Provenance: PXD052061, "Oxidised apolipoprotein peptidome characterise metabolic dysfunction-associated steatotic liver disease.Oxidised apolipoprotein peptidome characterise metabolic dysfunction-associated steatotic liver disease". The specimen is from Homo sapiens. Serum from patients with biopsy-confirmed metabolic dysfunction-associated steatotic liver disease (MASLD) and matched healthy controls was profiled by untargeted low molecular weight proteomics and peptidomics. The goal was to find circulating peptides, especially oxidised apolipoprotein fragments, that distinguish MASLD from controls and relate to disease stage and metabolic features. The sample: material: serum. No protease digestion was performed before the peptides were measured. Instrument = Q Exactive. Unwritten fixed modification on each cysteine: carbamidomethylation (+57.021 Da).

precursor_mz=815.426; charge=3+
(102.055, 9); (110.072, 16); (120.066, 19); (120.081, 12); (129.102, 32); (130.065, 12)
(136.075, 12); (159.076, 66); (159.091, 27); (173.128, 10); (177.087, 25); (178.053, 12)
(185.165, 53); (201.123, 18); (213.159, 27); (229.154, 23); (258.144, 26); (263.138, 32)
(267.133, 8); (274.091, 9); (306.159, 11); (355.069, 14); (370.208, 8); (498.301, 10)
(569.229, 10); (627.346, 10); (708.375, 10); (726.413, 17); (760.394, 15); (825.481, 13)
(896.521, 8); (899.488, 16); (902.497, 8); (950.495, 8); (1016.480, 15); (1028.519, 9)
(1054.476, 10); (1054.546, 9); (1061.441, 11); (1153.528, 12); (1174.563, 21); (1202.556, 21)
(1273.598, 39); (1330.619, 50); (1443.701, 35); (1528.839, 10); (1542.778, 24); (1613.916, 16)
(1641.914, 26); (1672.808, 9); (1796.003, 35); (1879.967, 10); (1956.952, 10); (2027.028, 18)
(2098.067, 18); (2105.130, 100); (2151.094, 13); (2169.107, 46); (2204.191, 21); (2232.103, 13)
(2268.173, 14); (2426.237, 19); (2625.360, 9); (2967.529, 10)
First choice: LVEDM[Oxidation]QRQWAGLVEKVQAAVGT
Certainty: very strong, 99%
Other candidates: none
Modified residues: oxidation on M5; Elemental formula: C106H174N30O34S; Monoisotopic mass: 2443.2529 Da; Bonds covered: 12 of 21; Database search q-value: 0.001; Protein: Apolipoprotein E (APOE, P02649); Position in protein: 286-307; Species: Homo sapiens; Precursor neutral mass: 2443.256 Da; Order not fixed by the main ion series: L1-V2, E3-Q8, E14-Q17
Fragment ions: [(102.055, "y1-H2O"), (120.066, "y1"), (159.076, "y2-H2O"), (159.091, "imm W"), (177.087, "y2"), (185.165, "a2"), (213.159, "b2"), (258.144, "y3-H2O"), (370.208, "internal VQAA"), (627.346, "y7-H2O"), (902.497, "y9"), (1016.480, "b8"), (1174.563, "a9"), (1202.556, "b9"), (1273.598, "b10"), (1330.619, "b11"), (1443.701, "b12"), (1542.778, "b13"), (2027.028, "b17"), (2098.067, "b18"), (2151.094, "b19-H2O"), (2169.107, "b19"), (2204.191, "b20-CH4SO"), (2232.103, "y20"), (2268.173, "b20")]